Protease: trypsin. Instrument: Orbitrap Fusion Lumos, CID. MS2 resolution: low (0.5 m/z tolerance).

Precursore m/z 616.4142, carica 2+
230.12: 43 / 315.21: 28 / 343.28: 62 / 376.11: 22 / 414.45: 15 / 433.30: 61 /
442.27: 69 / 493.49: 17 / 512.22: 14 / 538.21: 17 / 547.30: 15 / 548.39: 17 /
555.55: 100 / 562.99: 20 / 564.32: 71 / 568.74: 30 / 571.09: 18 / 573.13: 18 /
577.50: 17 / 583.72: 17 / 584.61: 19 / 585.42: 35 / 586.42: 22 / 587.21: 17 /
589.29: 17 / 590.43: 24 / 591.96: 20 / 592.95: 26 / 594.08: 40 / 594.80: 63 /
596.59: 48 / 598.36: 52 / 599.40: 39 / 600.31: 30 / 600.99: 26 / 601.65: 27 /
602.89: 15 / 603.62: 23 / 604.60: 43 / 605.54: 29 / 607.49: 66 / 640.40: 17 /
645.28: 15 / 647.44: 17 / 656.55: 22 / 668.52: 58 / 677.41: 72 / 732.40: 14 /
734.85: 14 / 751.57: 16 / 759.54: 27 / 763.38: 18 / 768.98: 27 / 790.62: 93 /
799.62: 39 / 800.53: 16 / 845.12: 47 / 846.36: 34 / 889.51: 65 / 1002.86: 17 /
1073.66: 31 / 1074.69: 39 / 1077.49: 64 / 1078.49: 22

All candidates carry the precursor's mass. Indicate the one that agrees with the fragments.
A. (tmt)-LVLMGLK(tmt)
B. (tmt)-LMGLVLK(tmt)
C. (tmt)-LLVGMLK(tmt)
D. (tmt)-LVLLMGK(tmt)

D. Series b and y, matched ions: 7 for A, 3 for B, 5 for C and 11 for D.

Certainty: 99%
What each peak is:
555.55 → b3
790.62 → y5
677.41 → y4
564.32 → y3
442.27 → b2
607.49 → parent-H2O 2+
889.51 → y6
343.28 → b1
433.30 → y2
668.52 → b4
799.62 → b5
315.21 → a1
800.53 → b5 isotope
547.30 → y3-NH3
414.45 → a2